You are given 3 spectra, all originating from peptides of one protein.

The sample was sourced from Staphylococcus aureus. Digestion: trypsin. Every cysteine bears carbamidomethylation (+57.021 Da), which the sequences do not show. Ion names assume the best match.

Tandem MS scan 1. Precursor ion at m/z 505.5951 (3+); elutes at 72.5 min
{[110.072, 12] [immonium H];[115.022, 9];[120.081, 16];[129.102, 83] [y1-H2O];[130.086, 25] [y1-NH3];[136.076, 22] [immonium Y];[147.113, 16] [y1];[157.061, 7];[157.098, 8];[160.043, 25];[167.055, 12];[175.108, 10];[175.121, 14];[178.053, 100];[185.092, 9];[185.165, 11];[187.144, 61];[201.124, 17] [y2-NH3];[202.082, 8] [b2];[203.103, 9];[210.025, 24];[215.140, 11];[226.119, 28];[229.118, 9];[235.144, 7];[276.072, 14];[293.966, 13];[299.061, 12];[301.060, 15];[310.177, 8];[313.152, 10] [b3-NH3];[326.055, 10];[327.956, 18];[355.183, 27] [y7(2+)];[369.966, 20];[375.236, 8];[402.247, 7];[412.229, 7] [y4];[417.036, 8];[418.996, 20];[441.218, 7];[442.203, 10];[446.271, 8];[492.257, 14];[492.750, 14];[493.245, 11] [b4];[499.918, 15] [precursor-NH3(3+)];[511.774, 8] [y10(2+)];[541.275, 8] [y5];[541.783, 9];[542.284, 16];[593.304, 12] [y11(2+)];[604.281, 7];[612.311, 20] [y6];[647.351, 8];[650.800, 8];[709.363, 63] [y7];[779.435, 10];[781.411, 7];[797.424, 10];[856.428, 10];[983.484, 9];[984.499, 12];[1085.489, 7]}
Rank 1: SNKYANKPAEGHAK
Certainty: 99%

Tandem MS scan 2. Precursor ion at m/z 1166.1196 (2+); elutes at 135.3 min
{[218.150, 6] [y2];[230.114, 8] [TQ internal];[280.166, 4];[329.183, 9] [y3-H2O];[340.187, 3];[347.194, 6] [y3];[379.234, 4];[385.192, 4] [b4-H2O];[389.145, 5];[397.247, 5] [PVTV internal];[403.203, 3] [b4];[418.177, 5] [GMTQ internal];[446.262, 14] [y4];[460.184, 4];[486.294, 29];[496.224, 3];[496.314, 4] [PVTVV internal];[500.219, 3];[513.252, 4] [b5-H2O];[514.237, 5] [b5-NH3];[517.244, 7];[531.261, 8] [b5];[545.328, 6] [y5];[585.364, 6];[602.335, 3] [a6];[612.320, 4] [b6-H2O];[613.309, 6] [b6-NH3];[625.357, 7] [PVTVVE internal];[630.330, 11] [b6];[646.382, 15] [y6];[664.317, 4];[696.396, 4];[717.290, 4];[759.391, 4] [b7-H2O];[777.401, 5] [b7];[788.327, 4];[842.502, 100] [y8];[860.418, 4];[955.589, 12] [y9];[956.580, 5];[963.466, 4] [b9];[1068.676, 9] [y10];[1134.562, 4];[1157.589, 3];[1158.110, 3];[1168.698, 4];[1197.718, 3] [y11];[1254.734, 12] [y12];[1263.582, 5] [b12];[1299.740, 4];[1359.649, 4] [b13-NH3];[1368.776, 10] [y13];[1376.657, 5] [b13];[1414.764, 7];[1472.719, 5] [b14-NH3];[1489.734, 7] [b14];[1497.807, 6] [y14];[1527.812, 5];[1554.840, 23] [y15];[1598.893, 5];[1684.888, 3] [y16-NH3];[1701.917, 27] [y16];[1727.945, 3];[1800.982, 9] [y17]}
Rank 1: IGMTQVFGENGELIPVTVVEAK
Certainty: 99%

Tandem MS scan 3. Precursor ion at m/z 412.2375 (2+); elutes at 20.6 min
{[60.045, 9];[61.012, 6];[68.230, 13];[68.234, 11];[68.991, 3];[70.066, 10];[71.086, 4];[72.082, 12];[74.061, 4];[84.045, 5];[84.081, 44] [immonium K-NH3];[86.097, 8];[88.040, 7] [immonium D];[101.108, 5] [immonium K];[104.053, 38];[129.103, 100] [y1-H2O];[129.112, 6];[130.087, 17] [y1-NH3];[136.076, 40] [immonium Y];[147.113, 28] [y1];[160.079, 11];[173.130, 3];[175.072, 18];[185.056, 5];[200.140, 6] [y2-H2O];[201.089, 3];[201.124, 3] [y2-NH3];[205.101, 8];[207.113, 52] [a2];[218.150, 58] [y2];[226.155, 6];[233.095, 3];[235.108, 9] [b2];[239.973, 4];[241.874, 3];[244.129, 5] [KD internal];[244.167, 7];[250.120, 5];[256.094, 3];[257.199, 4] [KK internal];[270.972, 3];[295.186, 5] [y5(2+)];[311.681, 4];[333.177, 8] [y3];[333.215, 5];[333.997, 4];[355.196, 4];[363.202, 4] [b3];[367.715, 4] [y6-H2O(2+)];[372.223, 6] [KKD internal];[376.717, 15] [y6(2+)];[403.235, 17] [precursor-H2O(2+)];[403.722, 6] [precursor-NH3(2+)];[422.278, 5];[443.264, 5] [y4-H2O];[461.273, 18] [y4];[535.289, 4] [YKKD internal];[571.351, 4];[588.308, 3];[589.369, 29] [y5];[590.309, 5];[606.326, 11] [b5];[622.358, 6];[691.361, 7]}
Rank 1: AYKKDAK
Certainty: 99%

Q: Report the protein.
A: Large ribosomal subunit protein uL3 (rplC, P60448).

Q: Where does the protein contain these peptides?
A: IGMTQVFGENGELIPVTVVEAK (10-31), AYKKDAK (58-64), SNKYANKPAEGHAK (65-78).

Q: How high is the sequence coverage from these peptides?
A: 43 of 220 residues; coverage 20%.